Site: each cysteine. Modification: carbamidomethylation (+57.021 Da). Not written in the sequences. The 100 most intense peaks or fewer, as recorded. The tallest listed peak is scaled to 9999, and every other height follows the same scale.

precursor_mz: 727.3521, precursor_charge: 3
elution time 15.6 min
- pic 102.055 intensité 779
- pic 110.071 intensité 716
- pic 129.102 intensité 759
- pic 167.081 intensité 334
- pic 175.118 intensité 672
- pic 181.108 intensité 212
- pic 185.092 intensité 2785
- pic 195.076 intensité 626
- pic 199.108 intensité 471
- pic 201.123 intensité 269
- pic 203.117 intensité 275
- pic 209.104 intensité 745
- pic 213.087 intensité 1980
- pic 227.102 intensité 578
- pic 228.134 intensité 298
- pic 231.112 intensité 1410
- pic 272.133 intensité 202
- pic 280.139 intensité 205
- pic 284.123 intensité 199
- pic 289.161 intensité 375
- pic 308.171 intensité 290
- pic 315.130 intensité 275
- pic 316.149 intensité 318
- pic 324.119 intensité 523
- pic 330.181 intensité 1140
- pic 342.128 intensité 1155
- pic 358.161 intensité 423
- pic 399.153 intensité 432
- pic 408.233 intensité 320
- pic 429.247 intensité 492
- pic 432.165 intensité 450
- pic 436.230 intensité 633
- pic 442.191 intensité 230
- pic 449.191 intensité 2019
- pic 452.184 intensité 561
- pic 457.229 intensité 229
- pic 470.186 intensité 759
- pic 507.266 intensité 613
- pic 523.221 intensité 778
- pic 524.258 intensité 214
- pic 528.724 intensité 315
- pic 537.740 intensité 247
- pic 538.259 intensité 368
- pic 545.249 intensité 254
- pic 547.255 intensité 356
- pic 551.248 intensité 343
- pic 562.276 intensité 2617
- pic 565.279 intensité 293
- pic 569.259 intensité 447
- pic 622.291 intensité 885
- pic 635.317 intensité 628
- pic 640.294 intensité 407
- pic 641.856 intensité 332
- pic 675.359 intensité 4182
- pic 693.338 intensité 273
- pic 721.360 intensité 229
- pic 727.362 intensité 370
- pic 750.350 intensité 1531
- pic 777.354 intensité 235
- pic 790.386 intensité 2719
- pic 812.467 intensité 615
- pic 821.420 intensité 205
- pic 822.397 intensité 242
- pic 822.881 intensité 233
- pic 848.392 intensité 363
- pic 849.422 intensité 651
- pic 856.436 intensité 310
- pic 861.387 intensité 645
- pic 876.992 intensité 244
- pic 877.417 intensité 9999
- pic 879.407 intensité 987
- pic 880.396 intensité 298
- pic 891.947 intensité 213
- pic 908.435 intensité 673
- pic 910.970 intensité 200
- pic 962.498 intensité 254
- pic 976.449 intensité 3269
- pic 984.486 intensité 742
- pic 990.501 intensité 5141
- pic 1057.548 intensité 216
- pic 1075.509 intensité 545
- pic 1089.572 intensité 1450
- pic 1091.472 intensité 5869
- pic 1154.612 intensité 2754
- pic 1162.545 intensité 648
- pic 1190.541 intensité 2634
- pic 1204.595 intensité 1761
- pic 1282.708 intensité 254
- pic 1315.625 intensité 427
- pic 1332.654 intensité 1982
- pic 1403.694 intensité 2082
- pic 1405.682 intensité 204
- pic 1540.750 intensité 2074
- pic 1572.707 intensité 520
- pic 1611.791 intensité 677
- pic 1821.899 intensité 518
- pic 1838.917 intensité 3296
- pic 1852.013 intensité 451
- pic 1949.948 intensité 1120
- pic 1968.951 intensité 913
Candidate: DPEGAVAHAQDVISDLLCNR 99%
Modified residues: only the fixed ones | Formula: C90H146N28O33S | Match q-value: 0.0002 | Measured neutral mass: 2179.034 Da | Residues the ladder does not order: D1-P2
Explained peaks: 877.417 [y(7)], 1091.472 [b(11)], 990.501 [y(8)], 675.359 [y(5)], 1838.917 [y(17)], 976.449 [b(10)], 185.092 [a(2)], 790.386 [y(6)], 1190.541 [b(12)], 562.276 [y(4)], 1403.694 [y(12)], 1540.750 [y(13)], 449.191 [y(3)], 1332.654 [y(11)], 213.087 [b(2)], 1204.595 [y(10)], 1089.572 [y(9)], 342.128 [b(3)], 1949.948 [y(18)-H2O], 102.055 [imm(E)], 470.186 [b(5)], 209.104 [internal AH], 984.486 [y(18)++], 110.071 [imm(H)], 1611.791 [y(14)], 175.118 [y(1)], 1162.545 [a(12)], 195.076 [b(2)-H2O], 227.102 [internal PE], 324.119 [b(3)-H2O], 1821.899 [y(17)-NH3], 199.108 [internal PE-CO], 432.165 [y(3)-NH3], 569.259 [b(6)], 399.153 [b(4)], 1315.625 [y(11)-NH3], 640.294 [b(7)], 289.161 [y(2)], 848.392 [b(9)], 551.248 [b(6)-H2O], 316.149 [internal ISD], 228.134 [internal GAV], 308.171 [internal VAH], 315.130 [internal AQD], 693.338 [y(12)-H2O++], 201.123 [internal IS], 545.249 [y(4)-NH3], 777.354 [b(8)], 442.191 [a(5)], 181.108 [internal AH-CO], 280.139 [internal AHA], 272.133 [y(2)-NH3], 284.123 [internal PEG]

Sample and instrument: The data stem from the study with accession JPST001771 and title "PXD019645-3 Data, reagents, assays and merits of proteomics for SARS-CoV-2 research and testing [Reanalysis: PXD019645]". Sample conditions: material: cells. Digestion of the proteins employed trypsin. Measurements were performed with Orbitrap Fusion Lumos as the instrument.